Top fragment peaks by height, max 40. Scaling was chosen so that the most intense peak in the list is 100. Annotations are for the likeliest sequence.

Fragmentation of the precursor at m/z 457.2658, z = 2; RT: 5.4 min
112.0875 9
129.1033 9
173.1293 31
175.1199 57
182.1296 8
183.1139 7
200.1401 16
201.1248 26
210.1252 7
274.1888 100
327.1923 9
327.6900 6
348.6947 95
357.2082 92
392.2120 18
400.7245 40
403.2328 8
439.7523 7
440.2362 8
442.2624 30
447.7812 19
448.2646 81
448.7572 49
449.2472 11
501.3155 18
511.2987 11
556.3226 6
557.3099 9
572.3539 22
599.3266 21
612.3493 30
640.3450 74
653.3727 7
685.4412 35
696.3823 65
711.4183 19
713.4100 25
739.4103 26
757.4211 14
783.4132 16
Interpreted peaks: y1 175.1199, y2 274.1888, y3 403.2328, y6 713.4100, y6^2 357.2082, y7^2 400.7245, b2 201.1248, b5 511.2987, b6 640.3450, b7 739.4103, y5-NH3 599.3266, y6-NH3 696.3823, y6-NH3^2 348.6947, y7-NH3 783.4132, y7-NH3^2 392.2120, b2-H2O 183.1139, a2 173.1293, a6 612.3493, a7 711.4183, precursor-H2O^2 448.2646, precursor-NH3^2 448.7572, imm. R-NH3 112.0875
Peptide call: LSPGREVR
Estimated confidence: secure, 98%
Mods: none; Monoisotopic mass: 912.5141 Da; Precursor error: +3.2 ppm; Bond coverage: 5 of 7; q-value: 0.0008; Protein's organism: Acididesulfobacillus acetoxydans; Order not fixed by the main ion series: P3-R5

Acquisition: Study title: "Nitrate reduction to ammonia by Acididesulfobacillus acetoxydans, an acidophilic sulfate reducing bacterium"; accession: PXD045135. The material is from Acididesulfobacillus acetoxydans. Recorded for this sample: strain: DSM 29876; material: cells; medium: anoxic basal medium with glycerol and yeast extract; time: mid-exponential phase; treatment: sulfate as electron acceptor (20 mM sulfate). Enzyme used for proteolysis: trypsin. Acquisition: HCD on Orbitrap Exploris 480.